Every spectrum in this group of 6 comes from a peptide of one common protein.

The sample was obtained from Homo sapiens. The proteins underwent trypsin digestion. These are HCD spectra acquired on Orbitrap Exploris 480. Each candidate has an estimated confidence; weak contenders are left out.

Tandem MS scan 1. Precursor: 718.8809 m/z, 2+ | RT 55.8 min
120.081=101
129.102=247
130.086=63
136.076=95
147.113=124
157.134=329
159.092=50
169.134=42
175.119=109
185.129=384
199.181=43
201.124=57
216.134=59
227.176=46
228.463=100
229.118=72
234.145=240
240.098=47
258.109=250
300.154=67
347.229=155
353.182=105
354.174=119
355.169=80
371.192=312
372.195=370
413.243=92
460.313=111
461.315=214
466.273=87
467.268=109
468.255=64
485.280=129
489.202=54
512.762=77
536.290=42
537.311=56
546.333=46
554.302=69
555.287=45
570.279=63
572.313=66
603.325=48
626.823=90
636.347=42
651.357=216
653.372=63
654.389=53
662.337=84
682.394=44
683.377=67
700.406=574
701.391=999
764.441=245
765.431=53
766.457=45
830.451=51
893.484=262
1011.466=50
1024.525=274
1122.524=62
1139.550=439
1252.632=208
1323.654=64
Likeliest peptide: LALDMEINAYRK
Posterior probability: 0.99
Explained peaks:
120.081=101 <unknown>
129.102=247 <y1-H2O>
130.086=63 <y1-NH3>
136.076=95 <imm Y>
147.113=124 <y1>
157.134=329 <a2>
159.092=50 <unknown>
169.134=42 <unknown>
175.119=109 <unknown>
185.129=384 <b2>
199.181=43 <unknown>
201.124=57 <unknown>
216.134=59 <unknown>
227.176=46 <unknown>
228.463=100 <unknown>
229.118=72 <unknown>
234.145=240 <unknown>
240.098=47 <unknown>
258.109=250 <unknown>
300.154=67 <internal ALD>
347.229=155 <unknown>
353.182=105 <unknown>
354.174=119 <unknown>
355.169=80 <unknown>
371.192=312 <unknown>
372.195=370 <unknown>
413.243=92 <b4>
460.313=111 <unknown>
461.315=214 <unknown>
466.273=87 <y3>
467.268=109 <unknown>
468.255=64 <unknown>
485.280=129 <unknown>
489.202=54 <internal LDME>
512.762=77 <y8++>
536.290=42 <unknown>
537.311=56 <y4>
546.333=46 <unknown>
554.302=69 <unknown>
555.287=45 <unknown>
570.279=63 <y9++>
572.313=66 <unknown>
603.325=48 <unknown>
626.823=90 <y10++>
636.347=42 <unknown>
651.357=216 <y5>
653.372=63 <unknown>
654.389=53 <unknown>
662.337=84 <y11++>
682.394=44 <unknown>
683.377=67 <unknown>
700.406=574 <unknown>
701.391=999 <unknown>
764.441=245 <y6>
765.431=53 <unknown>
766.457=45 <unknown>
830.451=51 <unknown>
893.484=262 <y7>
1011.466=50 <unknown>
1024.525=274 <y8>
1122.524=62 <y9-NH3>
1139.550=439 <y9>
1252.632=208 <y10>
1323.654=64 <unknown>

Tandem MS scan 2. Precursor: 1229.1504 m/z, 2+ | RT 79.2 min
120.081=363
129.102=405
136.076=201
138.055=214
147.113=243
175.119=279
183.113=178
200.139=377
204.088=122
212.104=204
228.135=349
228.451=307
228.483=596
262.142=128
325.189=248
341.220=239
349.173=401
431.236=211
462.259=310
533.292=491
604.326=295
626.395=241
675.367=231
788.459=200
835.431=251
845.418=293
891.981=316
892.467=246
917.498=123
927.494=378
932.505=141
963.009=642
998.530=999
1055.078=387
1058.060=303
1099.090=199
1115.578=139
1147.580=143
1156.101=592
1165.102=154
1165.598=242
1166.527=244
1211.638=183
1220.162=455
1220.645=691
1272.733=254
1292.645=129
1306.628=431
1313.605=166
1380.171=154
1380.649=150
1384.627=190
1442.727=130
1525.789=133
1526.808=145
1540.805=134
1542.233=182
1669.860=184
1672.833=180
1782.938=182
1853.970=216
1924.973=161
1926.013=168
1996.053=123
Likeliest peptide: VKDLESLFHRSEVELAAALSDK
Posterior probability: 0.99
Explained peaks:
120.081=363 <imm F>
129.102=405 <y1-H2O>
136.076=201 <unknown>
138.055=214 <unknown>
147.113=243 <y1>
175.119=279 <unknown>
183.113=178 <unknown>
200.139=377 <unknown>
204.088=122 <unknown>
212.104=204 <unknown>
228.135=349 <unknown>
228.451=307 <unknown>
228.483=596 <unknown>
262.142=128 <y2>
325.189=248 <b3-H2O>
341.220=239 <unknown>
349.173=401 <y3>
431.236=211 <unknown>
462.259=310 <y4>
533.292=491 <y5>
604.326=295 <y6>
626.395=241 <unknown>
675.367=231 <y7>
788.459=200 <y8>
835.431=251 <b14++>
845.418=293 <unknown>
891.981=316 <b15++>
892.467=246 <unknown>
917.498=123 <y9>
927.494=378 <b16++>
932.505=141 <b8>
963.009=642 <b17++>
998.530=999 <b18++>
1055.078=387 <b19++>
1058.060=303 <y19++>
1099.090=199 <unknown>
1115.578=139 <y20++>
1147.580=143 <b21-NH3++>
1156.101=592 <b21++>
1165.102=154 <unknown>
1165.598=242 <unknown>
1166.527=244 <unknown>
1211.638=183 <unknown>
1220.162=455 <precursor-H2O++>
1220.645=691 <precursor-NH3++>
1272.733=254 <unknown>
1292.645=129 <unknown>
1306.628=431 <unknown>
1313.605=166 <unknown>
1380.171=154 <unknown>
1380.649=150 <unknown>
1384.627=190 <unknown>
1442.727=130 <unknown>
1525.789=133 <y14>
1526.808=145 <unknown>
1540.805=134 <b13>
1542.233=182 <unknown>
1669.860=184 <b14>
1672.833=180 <unknown>
1782.938=182 <b15>
1853.970=216 <b16>
1924.973=161 <unknown>
1926.013=168 <unknown>
1996.053=123 <b18>
Apparently also in the isolation window: KPGAGDTAFPGTGGFSATFDYQQAFGNSTGGFDGQAR (3+), giving y1 175.119, y4 431.236, b9 845.418, y12 1166.527, y14 1384.627

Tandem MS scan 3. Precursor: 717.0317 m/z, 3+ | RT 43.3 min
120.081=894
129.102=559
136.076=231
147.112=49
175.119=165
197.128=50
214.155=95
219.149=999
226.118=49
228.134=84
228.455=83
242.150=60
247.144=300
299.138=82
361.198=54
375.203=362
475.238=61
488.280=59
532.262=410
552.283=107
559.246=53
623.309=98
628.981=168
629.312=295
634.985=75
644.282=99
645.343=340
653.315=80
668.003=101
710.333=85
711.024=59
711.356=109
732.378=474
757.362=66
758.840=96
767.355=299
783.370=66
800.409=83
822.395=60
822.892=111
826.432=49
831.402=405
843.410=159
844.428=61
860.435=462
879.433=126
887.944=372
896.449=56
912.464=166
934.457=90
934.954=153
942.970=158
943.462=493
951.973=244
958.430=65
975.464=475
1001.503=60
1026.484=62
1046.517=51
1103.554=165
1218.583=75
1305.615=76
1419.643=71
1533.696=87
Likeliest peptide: FVQLKNNSDKDQSLGNWR
Posterior probability: 0.99
Explained peaks:
120.081=894 <imm F>
129.102=559 <unknown>
136.076=231 <unknown>
147.112=49 <unknown>
175.119=165 <y1>
197.128=50 <unknown>
214.155=95 <internal QL-CO>
219.149=999 <a2>
226.118=49 <unknown>
228.134=84 <internal VQ>
228.455=83 <unknown>
242.150=60 <internal QL>
247.144=300 <b2>
299.138=82 <unknown>
361.198=54 <y2>
375.203=362 <b3>
475.238=61 <y3>
488.280=59 <unknown>
532.262=410 <y4>
552.283=107 <y9++>
559.246=53 <unknown>
623.309=98 <unknown>
628.981=168 <unknown>
629.312=295 <unknown>
634.985=75 <y16+++>
644.282=99 <unknown>
645.343=340 <y5>
653.315=80 <y11++>
668.003=101 <y17+++>
710.333=85 <y12++>
711.024=59 <precursor-H2O+++>
711.356=109 <precursor-NH3+++>
732.378=474 <y6>
757.362=66 <unknown>
758.840=96 <y13-NH3++>
767.355=299 <y13++>
783.370=66 <unknown>
800.409=83 <b14-H2O++>
822.395=60 <y14-H2O++>
822.892=111 <y14-NH3++>
826.432=49 <unknown>
831.402=405 <y14++>
843.410=159 <y7-NH3>
844.428=61 <unknown>
860.435=462 <y7>
879.433=126 <y15-NH3++>
887.944=372 <y15++>
896.449=56 <unknown>
912.464=166 <unknown>
934.457=90 <unknown>
934.954=153 <unknown>
942.970=158 <y16-H2O++>
943.462=493 <y16-NH3++>
951.973=244 <y16++>
958.430=65 <y8-NH3>
975.464=475 <y8>
1001.503=60 <y17++>
1026.484=62 <unknown>
1046.517=51 <b9>
1103.554=165 <y9>
1218.583=75 <y10>
1305.615=76 <y11>
1419.643=71 <unknown>
1533.696=87 <y13>

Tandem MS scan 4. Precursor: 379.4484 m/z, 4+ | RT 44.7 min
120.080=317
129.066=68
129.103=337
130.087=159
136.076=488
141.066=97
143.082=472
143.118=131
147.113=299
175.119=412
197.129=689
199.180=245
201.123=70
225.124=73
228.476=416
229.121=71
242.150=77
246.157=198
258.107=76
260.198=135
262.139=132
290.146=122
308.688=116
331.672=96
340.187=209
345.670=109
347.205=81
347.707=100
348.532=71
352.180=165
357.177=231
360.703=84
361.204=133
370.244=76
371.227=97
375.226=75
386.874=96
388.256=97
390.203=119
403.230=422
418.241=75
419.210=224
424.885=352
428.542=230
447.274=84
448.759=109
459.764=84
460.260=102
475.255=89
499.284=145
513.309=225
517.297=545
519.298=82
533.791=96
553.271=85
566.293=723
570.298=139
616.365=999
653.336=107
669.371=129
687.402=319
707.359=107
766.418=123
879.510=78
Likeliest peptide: ELNDRLAHYIDR
Posterior probability: 0.99
Explained peaks:
120.080=317 <unknown>
129.066=68 <unknown>
129.103=337 <unknown>
130.087=159 <unknown>
136.076=488 <imm Y>
141.066=97 <unknown>
143.082=472 <unknown>
143.118=131 <unknown>
147.113=299 <unknown>
175.119=412 <y1>
197.129=689 <unknown>
199.180=245 <unknown>
201.123=70 <unknown>
225.124=73 <b2-H2O>
228.476=416 <unknown>
229.121=71 <unknown>
242.150=77 <unknown>
246.157=198 <unknown>
258.107=76 <unknown>
260.198=135 <unknown>
262.139=132 <unknown>
290.146=122 <y2>
308.688=116 <unknown>
331.672=96 <unknown>
340.187=209 <unknown>
345.670=109 <unknown>
347.205=81 <unknown>
347.707=100 <unknown>
348.532=71 <y8+++>
352.180=165 <y5++>
357.177=231 <b3>
360.703=84 <unknown>
361.204=133 <unknown>
370.244=76 <unknown>
371.227=97 <unknown>
375.226=75 <unknown>
386.874=96 <y9+++>
388.256=97 <unknown>
390.203=119 <unknown>
403.230=422 <y3>
418.241=75 <unknown>
419.210=224 <unknown>
424.885=352 <y10+++>
428.542=230 <unknown>
447.274=84 <unknown>
448.759=109 <unknown>
459.764=84 <unknown>
460.260=102 <unknown>
475.255=89 <unknown>
499.284=145 <unknown>
513.309=225 <unknown>
517.297=545 <unknown>
519.298=82 <unknown>
533.791=96 <unknown>
553.271=85 <unknown>
566.293=723 <y4>
570.298=139 <unknown>
616.365=999 <unknown>
653.336=107 <unknown>
669.371=129 <unknown>
687.402=319 <unknown>
707.359=107 <unknown>
766.418=123 <unknown>
879.510=78 <unknown>

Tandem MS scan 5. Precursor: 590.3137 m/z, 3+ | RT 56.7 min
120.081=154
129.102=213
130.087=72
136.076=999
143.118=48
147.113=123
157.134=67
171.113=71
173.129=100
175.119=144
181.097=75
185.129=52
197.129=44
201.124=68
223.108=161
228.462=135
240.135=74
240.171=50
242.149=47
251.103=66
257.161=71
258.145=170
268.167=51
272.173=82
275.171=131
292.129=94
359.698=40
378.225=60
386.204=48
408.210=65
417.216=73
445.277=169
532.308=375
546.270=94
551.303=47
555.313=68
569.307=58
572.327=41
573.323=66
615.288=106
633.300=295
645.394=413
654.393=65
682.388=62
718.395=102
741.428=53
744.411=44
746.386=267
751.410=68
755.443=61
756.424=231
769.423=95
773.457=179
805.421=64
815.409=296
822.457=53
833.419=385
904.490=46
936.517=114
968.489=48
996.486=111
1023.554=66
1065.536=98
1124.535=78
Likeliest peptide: M[Oxidation]RLESLSYQLSGLQK
Posterior probability: 0.99
Explained peaks:
120.081=154 <unknown>
129.102=213 <y1-H2O>
130.087=72 <y1-NH3>
136.076=999 <imm Y>
143.118=48 <internal GL-CO>
147.113=123 <y1>
157.134=67 <unknown>
171.113=71 <internal GL>
173.129=100 <internal SL-CO>
175.119=144 <unknown>
181.097=75 <unknown>
185.129=52 <unknown>
197.129=44 <unknown>
201.124=68 <internal SL>
223.108=161 <internal SY-CO>
228.462=135 <unknown>
240.135=74 <unknown>
240.171=50 <unknown>
242.149=47 <internal QL>
251.103=66 <internal SY>
257.161=71 <y2-H2O>
258.145=170 <y2-NH3>
268.167=51 <unknown>
272.173=82 <unknown>
275.171=131 <y2>
292.129=94 <internal YQ>
359.698=40 <unknown>
378.225=60 <y7-H2O++>
386.204=48 <internal QLSG>
408.210=65 <b7-H2O++>
417.216=73 <b7++>
445.277=169 <y4>
532.308=375 <y5>
546.270=94 <b4>
551.303=47 <unknown>
555.313=68 <unknown>
569.307=58 <b5-CH4SO>
572.327=41 <unknown>
573.323=66 <unknown>
615.288=106 <b5-H2O>
633.300=295 <b5>
645.394=413 <y6>
654.393=65 <unknown>
682.388=62 <b6-CH4SO>
718.395=102 <a6>
741.428=53 <unknown>
744.411=44 <unknown>
746.386=267 <b6>
751.410=68 <unknown>
755.443=61 <y7-H2O>
756.424=231 <y7-NH3>
769.423=95 <b7-CH4SO>
773.457=179 <y7>
805.421=64 <a7>
815.409=296 <b7-H2O>
822.457=53 <unknown>
833.419=385 <b7>
904.490=46 <unknown>
936.517=114 <y8>
968.489=48 <a8>
996.486=111 <b8>
1023.554=66 <y9>
1065.536=98 <unknown>
1124.535=78 <b9>

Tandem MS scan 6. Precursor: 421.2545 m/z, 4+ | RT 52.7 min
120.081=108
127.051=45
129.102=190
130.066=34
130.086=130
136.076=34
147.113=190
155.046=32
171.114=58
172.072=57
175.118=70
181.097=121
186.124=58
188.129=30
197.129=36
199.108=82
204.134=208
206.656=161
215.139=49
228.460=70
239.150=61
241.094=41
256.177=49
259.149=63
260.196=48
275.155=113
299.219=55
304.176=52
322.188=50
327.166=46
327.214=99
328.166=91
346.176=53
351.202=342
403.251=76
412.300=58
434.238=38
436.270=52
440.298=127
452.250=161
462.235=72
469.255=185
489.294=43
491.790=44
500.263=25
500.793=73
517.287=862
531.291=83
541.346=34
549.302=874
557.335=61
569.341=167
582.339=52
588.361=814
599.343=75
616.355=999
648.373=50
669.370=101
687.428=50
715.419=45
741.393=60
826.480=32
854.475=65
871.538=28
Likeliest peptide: VRALELENDRLLLK
Posterior probability: 0.99
Explained peaks:
120.081=108 <b2-NH3++>
127.051=45 <unknown>
129.102=190 <y1-H2O>
130.066=34 <unknown>
130.086=130 <y1-NH3>
136.076=34 <unknown>
147.113=190 <y1>
155.046=32 <unknown>
171.114=58 <unknown>
172.072=57 <unknown>
175.118=70 <unknown>
181.097=121 <unknown>
186.124=58 <unknown>
188.129=30 <unknown>
197.129=36 <unknown>
199.108=82 <unknown>
204.134=208 <unknown>
206.656=161 <unknown>
215.139=49 <unknown>
228.460=70 <unknown>
239.150=61 <b2-NH3>
241.094=41 <unknown>
256.177=49 <b2>
259.149=63 <unknown>
260.196=48 <y2>
275.155=113 <unknown>
299.219=55 <a3>
304.176=52 <unknown>
322.188=50 <unknown>
327.166=46 <unknown>
327.214=99 <b3>
328.166=91 <unknown>
346.176=53 <unknown>
351.202=342 <unknown>
403.251=76 <unknown>
412.300=58 <a4>
434.238=38 <unknown>
436.270=52 <y7++>
440.298=127 <b4>
452.250=161 <unknown>
462.235=72 <unknown>
469.255=185 <unknown>
489.294=43 <unknown>
491.790=44 <y8-H2O++>
500.263=25 <unknown>
500.793=73 <y8++>
517.287=862 <unknown>
531.291=83 <unknown>
541.346=34 <a5>
549.302=874 <unknown>
557.335=61 <y9++>
569.341=167 <b5>
582.339=52 <unknown>
588.361=814 <unknown>
599.343=75 <unknown>
616.355=999 <unknown>
648.373=50 <unknown>
669.370=101 <unknown>
687.428=50 <unknown>
715.419=45 <unknown>
741.393=60 <unknown>
826.480=32 <unknown>
854.475=65 <unknown>
871.538=28 <y7>
Apparently also in the isolation window: RFVNVVPTFGK (3+), giving y2 204.134, b2 304.176, y3 351.202, y4 452.250, b4 517.287, y5 549.302, b5 616.355, y6 648.373

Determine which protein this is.
Lamin-B2 (LMNB2, Q03252).

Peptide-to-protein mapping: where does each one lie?
ELNDRLAHYIDR (52-63), VRALELENDRLLLK (64-77), VKDLESLFHRSEVELAAALSDK (149-170), MRLESLSYQLSGLQK (312-326), LALDMEINAYRK (382-393), FVQLKNNSDKDQSLGNWR (485-502).

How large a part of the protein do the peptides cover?
The peptides cover 93 of the 620 residues, i.e. 15%.